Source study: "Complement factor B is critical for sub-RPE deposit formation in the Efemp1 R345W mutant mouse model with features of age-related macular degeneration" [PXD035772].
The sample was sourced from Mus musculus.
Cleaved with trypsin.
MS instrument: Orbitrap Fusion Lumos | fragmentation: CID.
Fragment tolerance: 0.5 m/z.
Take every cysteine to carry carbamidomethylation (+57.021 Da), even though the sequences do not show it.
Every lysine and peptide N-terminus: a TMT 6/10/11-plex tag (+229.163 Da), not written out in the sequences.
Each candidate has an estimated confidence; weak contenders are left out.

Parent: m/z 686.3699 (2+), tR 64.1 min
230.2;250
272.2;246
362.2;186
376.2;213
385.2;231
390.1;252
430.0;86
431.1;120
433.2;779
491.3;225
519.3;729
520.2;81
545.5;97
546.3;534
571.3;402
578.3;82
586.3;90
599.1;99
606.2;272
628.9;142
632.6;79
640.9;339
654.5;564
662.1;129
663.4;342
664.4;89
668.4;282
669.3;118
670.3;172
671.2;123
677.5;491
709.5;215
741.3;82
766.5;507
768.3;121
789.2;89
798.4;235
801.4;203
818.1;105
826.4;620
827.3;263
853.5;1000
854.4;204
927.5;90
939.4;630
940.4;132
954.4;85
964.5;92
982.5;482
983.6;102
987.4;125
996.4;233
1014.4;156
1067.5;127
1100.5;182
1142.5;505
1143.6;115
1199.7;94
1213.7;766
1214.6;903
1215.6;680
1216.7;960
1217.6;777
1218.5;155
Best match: CESGYIGK
ID confidence: 99%
Mods: only the fixed ones
Molecular formula: C54[13C]8H100N12[15N]2O18S
Calculated monoisotopic mass: 1370.7270 Da
Protein match: Integrin beta-2 (Itgb2, P11835)
Fragment ions: 853.5 [y6], 433.2 [y2], 519.3 [b2], 939.4 [b6], 826.4 [b5], 546.3 [y3], 766.5 [y5], 677.5 [parent-H2O++], 982.5 [y7], 663.4 [b4], 606.2 [b3], 827.3 [b5 13C], 390.1 [b1], 798.4 [a5], 996.4 [b7], 709.5 [y4], 376.2 [y1], 854.4 [y6 13C], 362.2 [a1], 940.4 [b6 13C], 983.6 [y7 13C], 964.5 [y7-H2O], 664.4 [b4 13C], 578.3 [a3], 520.2 [b2 13C]